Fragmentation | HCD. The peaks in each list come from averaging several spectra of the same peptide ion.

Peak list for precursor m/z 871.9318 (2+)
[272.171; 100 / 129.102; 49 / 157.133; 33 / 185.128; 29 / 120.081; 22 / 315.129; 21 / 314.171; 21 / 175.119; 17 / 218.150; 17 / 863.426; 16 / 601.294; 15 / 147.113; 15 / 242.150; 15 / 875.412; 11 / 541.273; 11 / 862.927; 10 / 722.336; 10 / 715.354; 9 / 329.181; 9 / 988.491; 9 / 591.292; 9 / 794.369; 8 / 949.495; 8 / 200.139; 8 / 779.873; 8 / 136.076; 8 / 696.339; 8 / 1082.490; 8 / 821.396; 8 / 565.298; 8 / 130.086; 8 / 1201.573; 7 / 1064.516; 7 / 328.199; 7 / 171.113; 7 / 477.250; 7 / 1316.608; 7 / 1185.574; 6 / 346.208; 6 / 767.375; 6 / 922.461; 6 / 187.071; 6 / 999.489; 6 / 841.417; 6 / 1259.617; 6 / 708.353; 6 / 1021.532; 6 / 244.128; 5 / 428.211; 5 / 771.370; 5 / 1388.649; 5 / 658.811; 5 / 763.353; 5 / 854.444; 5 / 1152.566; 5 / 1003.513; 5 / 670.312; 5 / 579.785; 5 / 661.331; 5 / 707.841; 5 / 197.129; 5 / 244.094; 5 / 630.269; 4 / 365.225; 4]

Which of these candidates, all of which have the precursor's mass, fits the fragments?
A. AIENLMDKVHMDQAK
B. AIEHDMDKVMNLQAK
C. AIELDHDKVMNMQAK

Answer C: AIELDHDKVMNMQAK. Matched b and y ions: 9 for A, 8 for B and 22 for C.

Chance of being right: 99%
Annotated peaks: y1 +K (147.113), y2 +A (218.150), y3 +Q (346.208), y4 +M (477.250), y5 +N (591.292), y6 +M (722.336), y7 +V (821.396), y8 +K (949.495), y9 +D (1064.516), y10 +H (1201.573), y10 2+ (601.294), y11 +D (1316.608), y11 2+ (658.811), y12 2+ +L (715.354), y13 2+ +E (779.873), b2 +AI (185.128), b3 +E (314.171), b7 (794.369), b8 +K (922.461), b9 +V (1021.532), b10 +M (1152.566), b13 2+ +NMQ (763.353), y1-H2O (129.102), y1-NH3 (130.086), y2-H2O (200.139), y3-H2O (328.199), y3-NH3 (329.181), b6-H2O (661.331), b9-H2O (1003.513), a2 (157.133), prec-H2O 2+ (862.927), prec-NH3 2+ (863.426), internal-DK (244.128)